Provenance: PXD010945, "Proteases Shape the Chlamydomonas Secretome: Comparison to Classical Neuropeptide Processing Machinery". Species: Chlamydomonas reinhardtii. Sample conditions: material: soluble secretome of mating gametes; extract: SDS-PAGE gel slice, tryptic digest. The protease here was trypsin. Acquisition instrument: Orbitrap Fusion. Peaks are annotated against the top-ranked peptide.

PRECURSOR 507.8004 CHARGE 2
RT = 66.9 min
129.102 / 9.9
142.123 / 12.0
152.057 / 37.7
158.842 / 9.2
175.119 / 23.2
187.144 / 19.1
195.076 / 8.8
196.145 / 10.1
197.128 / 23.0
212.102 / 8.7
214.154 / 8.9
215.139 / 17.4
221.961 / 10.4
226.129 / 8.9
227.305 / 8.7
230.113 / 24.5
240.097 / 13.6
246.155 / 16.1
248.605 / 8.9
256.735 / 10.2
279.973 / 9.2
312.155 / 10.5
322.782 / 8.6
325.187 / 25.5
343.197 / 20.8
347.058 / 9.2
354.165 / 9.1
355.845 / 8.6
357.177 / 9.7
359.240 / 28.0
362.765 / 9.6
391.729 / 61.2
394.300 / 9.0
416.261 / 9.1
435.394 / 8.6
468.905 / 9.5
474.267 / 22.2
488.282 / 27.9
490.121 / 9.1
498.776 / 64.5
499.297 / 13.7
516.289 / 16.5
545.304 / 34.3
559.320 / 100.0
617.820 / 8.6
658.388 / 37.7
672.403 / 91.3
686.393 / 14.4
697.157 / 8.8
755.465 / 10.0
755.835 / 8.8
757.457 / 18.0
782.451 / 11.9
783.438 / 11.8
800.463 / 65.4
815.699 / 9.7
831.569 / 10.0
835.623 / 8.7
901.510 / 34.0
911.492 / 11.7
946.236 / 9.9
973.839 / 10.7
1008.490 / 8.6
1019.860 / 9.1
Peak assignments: {"y1 +R": 175.119, "y2 +A": 246.155, "y3 +L": 359.240, "y4 +E": 488.282, "y5 +A": 559.320, "y6 +L": 672.403, "y7 +Q": 800.463, "y8 +T": 901.510, "b2 +LT": 215.139, "b3 +Q": 343.197, "y7-H2O": 782.451, "y7-NH3": 783.438, "y7-H2O++": 391.729, "b2-H2O": 197.128, "b3-H2O": 325.187, "a2": 187.144, "int. TQ-H2O": 212.102, "int. TQ": 230.113}
Possible sequences:
  LTQLAELAR 99%
PTMs: none; Elemental formula: C44H79N13O14; Calculated mass: 1013.5869 Da; Error: -0.7 ppm; Share of listed intensity explained: 50%; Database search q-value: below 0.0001; Protein match: Cilia- and flagella-associated protein 206 (CHLRE_04g230340v5, A0A2K3DUY6); Protein's organism: Chlamydomonas reinhardtii; Precursor neutral mass: 1013.586 Da